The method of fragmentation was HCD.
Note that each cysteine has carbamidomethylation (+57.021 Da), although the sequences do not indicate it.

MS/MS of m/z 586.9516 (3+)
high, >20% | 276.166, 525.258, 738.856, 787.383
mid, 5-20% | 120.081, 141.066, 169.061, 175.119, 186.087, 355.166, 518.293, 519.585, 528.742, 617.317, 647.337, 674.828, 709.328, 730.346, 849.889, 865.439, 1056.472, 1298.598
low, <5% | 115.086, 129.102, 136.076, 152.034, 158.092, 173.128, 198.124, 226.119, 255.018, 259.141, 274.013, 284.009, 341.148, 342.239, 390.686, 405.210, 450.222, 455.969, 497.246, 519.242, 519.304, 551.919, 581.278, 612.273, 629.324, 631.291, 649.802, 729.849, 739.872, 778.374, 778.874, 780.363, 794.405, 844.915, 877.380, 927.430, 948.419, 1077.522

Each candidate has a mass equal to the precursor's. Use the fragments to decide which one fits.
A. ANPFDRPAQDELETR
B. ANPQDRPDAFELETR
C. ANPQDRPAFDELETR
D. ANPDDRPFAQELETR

ANPQDRPDAFELETR, option B. b and y ions matched to peaks: 8 for A, 13 for B, 11 for C and 9 for D.

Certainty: 99%
Marked peaks:
120.081  immonium F
158.092  a2
169.061  b2-NH3
175.119  y1
186.087  b2
198.124  PQ-CO internal
226.119  PQ internal
259.141  y2-NH3
276.166  y2
341.148  PQD internal
405.210  y3
497.246  PQDR internal
518.293  y4
519.242  FELE internal
525.258  y13³⁺
581.278  p-NH3³⁺
612.273  b11-H2O²⁺
617.317  y10²⁺
629.324  y5-H2O
647.337  y5
674.828  y11²⁺
709.328  PQDRPD internal
729.849  y12-H2O²⁺
730.346  y12-NH3²⁺
738.856  y12²⁺
778.374  y13-H2O²⁺
778.874  y13-NH3²⁺
787.383  y13²⁺
794.405  y6
865.439  y7
877.380  b8-NH3
948.419  b9-NH3
1077.522  y9